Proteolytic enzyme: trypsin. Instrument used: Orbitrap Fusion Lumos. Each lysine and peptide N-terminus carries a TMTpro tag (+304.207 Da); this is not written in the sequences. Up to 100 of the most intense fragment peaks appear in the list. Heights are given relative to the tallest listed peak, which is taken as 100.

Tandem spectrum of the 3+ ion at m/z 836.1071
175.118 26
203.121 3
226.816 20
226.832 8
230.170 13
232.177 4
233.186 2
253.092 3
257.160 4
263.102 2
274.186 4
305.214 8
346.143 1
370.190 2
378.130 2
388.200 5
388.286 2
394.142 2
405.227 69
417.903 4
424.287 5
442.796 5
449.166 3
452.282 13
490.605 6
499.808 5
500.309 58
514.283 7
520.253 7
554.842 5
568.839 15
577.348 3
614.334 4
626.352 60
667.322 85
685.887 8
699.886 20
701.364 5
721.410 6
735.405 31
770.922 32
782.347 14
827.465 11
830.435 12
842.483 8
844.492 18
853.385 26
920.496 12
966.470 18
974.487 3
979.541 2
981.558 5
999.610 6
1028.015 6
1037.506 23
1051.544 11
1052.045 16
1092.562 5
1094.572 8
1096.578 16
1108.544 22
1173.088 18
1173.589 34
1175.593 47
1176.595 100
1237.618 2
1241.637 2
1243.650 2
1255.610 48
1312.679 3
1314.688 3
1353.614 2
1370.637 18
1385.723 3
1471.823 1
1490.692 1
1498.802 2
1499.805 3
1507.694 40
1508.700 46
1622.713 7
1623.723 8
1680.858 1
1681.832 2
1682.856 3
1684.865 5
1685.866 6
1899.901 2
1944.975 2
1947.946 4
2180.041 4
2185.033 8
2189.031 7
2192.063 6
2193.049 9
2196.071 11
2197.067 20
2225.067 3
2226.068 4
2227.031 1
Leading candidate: FKDHDFAAIADFDMVR
Posterior probability: 99%
Modifications: only the fixed ones
Chemical formula: C102[13C]14H174N24[15N]4O31S
Monoisotopic mass: 2505.2972 Da
Intensity explained: 62%
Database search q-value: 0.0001
Order not fixed by the main ion series: none
Ion assignments: 175.118 [y1], 253.092 [internal DH], 257.160 [y2-NH3], 263.102 [internal DF], 274.186 [y2], 305.214 [cleaved tag], 346.143 [internal DMV], 378.130 [internal DFD], 388.200 [y3-NH3], 394.142 [internal FDM], 405.227 [y3], 424.287 [a1], 442.796 [b2++], 449.166 [internal ADFD], 452.282 [b1], 500.309 [b3++], 520.253 [y4], 568.839 [b4++], 626.352 [b5++], 667.322 [y5], 699.886 [b6++], 735.405 [b7++], 770.922 [b8++], 782.347 [y6], 827.465 [b9++], 830.435 [prec-NH3+++], 853.385 [y7], 920.496 [b11++], 966.470 [y8], 999.610 [b3], 1028.015 [y15++], 1037.506 [y9], 1051.544 [b13++], 1052.045 [b13++ isotope], 1108.544 [y10], 1255.610 [y11], 1353.614 [y12-NH3], 1370.637 [y12], 1507.694 [y13], 1508.700 [y13 isotope], 1622.713 [y14], 1623.723 [y14 isotope]